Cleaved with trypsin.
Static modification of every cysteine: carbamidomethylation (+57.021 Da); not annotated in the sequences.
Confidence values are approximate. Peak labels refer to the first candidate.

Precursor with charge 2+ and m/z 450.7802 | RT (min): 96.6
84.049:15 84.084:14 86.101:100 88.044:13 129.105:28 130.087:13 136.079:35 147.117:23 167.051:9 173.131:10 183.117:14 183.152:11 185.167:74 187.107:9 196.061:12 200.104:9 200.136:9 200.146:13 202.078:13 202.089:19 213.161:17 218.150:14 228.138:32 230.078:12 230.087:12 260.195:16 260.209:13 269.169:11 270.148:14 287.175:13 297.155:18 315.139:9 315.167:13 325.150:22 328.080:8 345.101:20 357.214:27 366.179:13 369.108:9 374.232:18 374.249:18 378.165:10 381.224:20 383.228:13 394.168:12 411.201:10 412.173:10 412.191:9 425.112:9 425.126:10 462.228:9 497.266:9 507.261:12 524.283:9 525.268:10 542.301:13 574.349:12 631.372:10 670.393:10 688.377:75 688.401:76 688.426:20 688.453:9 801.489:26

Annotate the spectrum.
260.195: y2 | 374.232: y3 | 574.349: y5 | 631.372: y6 | 688.401: y7 | 801.489: y8 | 213.161: b2 | 130.087: y1-NH3 | 357.214: y3-NH3 | 670.393: y7-H2O | 185.167: a2

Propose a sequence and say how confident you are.
#1 VLGGSLNLK (0.99)

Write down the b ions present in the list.
b2.